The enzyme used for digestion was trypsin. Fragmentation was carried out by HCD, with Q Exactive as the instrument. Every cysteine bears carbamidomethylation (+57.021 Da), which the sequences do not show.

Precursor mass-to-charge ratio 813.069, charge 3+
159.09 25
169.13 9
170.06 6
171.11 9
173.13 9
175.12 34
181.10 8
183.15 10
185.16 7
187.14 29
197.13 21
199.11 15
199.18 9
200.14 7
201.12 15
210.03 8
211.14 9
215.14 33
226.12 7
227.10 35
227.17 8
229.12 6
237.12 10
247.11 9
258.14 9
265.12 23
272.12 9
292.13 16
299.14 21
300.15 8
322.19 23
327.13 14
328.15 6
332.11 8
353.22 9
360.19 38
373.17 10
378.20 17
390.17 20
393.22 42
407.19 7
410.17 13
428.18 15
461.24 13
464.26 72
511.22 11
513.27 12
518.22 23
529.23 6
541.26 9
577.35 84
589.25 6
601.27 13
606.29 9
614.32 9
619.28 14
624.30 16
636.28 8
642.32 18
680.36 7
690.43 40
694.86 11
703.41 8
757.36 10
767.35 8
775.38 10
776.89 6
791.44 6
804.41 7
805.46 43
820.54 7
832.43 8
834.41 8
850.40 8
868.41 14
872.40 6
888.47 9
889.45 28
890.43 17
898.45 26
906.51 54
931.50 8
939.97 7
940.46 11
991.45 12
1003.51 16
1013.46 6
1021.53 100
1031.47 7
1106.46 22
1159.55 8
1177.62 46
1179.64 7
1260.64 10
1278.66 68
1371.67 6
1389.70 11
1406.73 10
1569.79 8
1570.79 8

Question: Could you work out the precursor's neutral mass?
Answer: Take the m/z, subtract 1.00728, multiply what remains by 3, and you get 2436.185 Da.

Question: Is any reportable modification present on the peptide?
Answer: Yes, record formylation on K11.

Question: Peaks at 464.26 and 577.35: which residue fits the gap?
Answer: Gap 113.09: leucine or isoleucine (L/I), residue mass 113.08.

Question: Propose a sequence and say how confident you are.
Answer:
- LTYYTPEYQTK(fo)DTDILAAFR (90%)

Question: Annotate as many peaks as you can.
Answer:
TP-CO internal: 171.11
y1: 175.12
TP-H2O internal: 181.10
a2: 187.14
b2-H2O: 197.13
TP internal: 199.11
IL-CO internal: 199.18
DI-CO internal: 201.12
b2: 215.14
PE internal: 227.10
IL internal: 227.17
DI internal: 229.12
TY-CO internal: 237.12
TY-H2O internal: 247.11
TK(fo) internal: 258.14
TY internal: 265.12
K(fo)D internal: 272.12
YQ internal: 292.13
YY-CO internal: 299.14
y2: 322.19
YY internal: 327.13
TPE internal: 328.15
DTD internal: 332.11
b3-H2O: 360.19
TK(fo)D internal: 373.17
b3: 378.20
PEY internal: 390.17
y3: 393.22
TYY-H2O internal: 410.17
TYY internal: 428.18
y4: 464.26
a4: 513.27
PEYQ internal: 518.22
TYYT internal: 529.23
b4: 541.26
y5: 577.35
PEYQT internal: 619.28
b5-H2O: 624.30
b5: 642.32
y6: 690.43
y12-H2O^2+: 694.86
y19^3+: 775.38
y13-NH3^2+: 776.89
y7: 805.46
b7-H2O: 850.40
b7: 868.41
y15-H2O^2+: 889.45
y15^2+: 898.45
y8: 906.51
y16-H2O^2+: 939.97
y16-NH3^2+: 940.46
y9-H2O: 1003.51
b8-H2O: 1013.46
y9: 1021.53
b8: 1031.47
y10: 1177.62
y11: 1278.66
y12-NH3: 1389.70
y12: 1406.73
y13: 1569.79
y13 isotope: 1570.79